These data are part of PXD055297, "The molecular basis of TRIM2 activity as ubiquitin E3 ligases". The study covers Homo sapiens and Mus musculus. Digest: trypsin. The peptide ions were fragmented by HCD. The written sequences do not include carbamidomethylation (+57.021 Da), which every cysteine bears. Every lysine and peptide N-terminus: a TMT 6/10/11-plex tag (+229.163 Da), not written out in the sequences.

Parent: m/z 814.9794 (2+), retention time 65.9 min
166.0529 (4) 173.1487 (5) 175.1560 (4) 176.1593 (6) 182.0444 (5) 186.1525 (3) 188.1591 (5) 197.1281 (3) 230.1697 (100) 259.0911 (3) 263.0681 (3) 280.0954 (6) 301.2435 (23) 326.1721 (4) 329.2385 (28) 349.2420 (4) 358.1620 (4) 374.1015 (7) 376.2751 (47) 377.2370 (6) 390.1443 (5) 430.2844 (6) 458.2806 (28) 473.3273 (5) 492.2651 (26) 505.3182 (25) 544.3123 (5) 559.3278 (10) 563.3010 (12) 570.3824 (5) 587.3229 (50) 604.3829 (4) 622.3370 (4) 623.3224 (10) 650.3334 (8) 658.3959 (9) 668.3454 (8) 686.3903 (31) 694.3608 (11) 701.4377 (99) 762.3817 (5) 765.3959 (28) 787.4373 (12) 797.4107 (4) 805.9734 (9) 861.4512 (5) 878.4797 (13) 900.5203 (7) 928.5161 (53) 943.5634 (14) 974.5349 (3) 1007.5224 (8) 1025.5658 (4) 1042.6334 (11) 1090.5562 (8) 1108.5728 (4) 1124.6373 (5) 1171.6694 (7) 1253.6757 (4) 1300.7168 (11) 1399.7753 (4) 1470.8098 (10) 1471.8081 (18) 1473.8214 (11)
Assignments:
376.2751 y1 +K
505.3182 y2 +E
604.3829 y3 +V
701.4377 y4 +P
943.5634 y6 +EL
1042.6334 y7 +V
1171.6694 y8 +E
1300.7168 y9 +E
329.2385 b1 +V
458.2806 b2 +E
587.3229 b3 +E
686.3903 b4 +V
928.5161 b6 +EL
1025.5658 b7 +P
1124.6373 b8 +V
1253.6757 b9 +E
301.2435 a1
430.2844 a2
559.3278 a3
658.3959 a4
900.5203 a6
805.9734 p-H2O 2+
197.1281 int PV
259.0911 int EE
326.1721 int PVE
358.1620 int EEV
230.1697 intact tag
Matches:
1. VEEVELPVEK | 99%
PTMs: only the fixed ones
Formula: C68[13C]8H127N13[15N]2O23
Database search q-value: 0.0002
Neutral mass: 1627.944 Da